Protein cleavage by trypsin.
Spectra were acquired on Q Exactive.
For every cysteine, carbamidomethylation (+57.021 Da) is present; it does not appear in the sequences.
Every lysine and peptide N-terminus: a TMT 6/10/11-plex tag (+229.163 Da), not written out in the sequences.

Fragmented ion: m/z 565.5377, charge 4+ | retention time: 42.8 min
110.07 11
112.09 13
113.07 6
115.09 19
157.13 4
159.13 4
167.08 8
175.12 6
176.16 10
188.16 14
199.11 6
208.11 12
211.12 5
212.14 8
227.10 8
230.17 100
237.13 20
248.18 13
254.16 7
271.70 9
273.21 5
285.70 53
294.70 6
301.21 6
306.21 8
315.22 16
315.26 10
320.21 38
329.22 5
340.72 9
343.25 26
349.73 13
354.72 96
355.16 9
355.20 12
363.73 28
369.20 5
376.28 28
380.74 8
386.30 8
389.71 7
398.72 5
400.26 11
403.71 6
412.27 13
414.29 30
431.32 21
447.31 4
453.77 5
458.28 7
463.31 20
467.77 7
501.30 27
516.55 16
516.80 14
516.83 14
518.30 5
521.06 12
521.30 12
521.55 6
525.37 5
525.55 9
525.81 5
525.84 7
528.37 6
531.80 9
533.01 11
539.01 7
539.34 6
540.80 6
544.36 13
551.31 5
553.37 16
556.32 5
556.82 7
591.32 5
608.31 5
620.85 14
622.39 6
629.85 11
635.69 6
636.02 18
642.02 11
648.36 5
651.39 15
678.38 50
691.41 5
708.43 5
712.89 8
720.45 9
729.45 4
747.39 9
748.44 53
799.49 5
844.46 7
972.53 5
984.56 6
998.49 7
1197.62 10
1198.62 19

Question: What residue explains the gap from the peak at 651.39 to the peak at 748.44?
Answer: They sit 97.05 apart, and that matches proline (P) (residue mass 97.05).

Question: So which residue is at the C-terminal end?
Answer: Residue: lysine (K).

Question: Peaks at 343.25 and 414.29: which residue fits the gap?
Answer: The gap is 71.04, which matches alanine (A), residue mass 71.04.

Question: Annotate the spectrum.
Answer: 230.17 [intact tag], 285.70 [b3^2+], 748.44 [y5], 678.38 [y10^2+], 320.21 [b4-H3PO4^2+], 414.29 [b2], 376.28 [y1], 501.30 [y7^2+], 343.25 [b1], 463.31 [y2], 553.37 [b3-NH3], 651.39 [y4], 620.85 [y9-H2O^2+], 112.09 [imm. R-NH3], 629.85 [y9^2+], 315.26 [a1], 355.16 [internal PEQ], 386.30 [a2], 712.89 [y11-H3PO4^2+], 556.82 [y8-NH3^2+], 403.71 [b5-H3PO4^2+], 984.56 [y7-NH3], 369.20 [b4^2+], 556.32 [y8-H2O^2+], 608.31 [internal PEQPR]

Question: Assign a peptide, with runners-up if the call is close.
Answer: LARS(ph)S(ph)PEQPRPSTSK
Assignment confidence: high
Next best: -

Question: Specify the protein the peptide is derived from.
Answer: Protein PML (PML, P29590), residues 501 to 515.

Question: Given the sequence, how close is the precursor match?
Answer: From the calculated m/z, 565.5380, an error of -0.4 ppm follows.

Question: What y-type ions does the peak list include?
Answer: y1, y2, y4, y5, y7, y9 and y10.

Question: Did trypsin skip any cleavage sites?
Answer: Missed sites: 1, after R3.